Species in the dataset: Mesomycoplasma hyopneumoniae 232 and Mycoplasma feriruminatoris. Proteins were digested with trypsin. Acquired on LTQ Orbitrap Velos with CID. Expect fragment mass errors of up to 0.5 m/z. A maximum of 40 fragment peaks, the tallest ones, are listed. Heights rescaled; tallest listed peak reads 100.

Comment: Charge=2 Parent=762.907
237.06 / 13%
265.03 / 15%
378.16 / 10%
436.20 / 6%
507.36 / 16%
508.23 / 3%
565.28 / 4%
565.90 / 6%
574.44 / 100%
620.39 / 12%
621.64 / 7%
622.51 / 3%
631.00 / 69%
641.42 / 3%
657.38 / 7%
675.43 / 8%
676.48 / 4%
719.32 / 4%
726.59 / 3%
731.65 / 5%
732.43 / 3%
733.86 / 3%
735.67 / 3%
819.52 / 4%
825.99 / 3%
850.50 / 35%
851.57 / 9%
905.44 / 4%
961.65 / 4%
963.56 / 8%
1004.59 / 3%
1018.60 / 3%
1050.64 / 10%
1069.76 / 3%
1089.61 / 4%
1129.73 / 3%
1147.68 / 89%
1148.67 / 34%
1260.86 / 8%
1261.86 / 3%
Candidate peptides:
1. TYLPSLTEIANFR [firm]
Molecular formula: C70H109N17O21
Calculated monoisotopic mass: 1523.7984 Da
Intensity explained: 88%
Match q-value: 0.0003
Organism: Mesomycoplasma hyopneumoniae
Measured neutral mass: 1523.799 Da
Stretches of unproven order: T1-Y2, T7-E8, N11-R13
Fragment annotation:
mz,ion
436.20,y3 +NFR
507.36,y4 +A
620.39,y5 +I
850.50,y7 +TE
963.56,y8 +L
1050.64,y9 +S
1147.68,y10 +P
574.44,y10++
1260.86,y11 +L
631.00,y11++
265.03,b2 +TY
378.16,b3 +L
675.43,b6 +PSL
905.44,b8 +TE
1018.60,b9 +I
1089.61,b10 +A
1129.73,y10-H2O
657.38,b6-H2O
237.06,a2
508.23,y4 iso1
676.48,b6 iso1
851.57,y7 iso1
1148.67,y10 iso1
1261.86,y11 iso1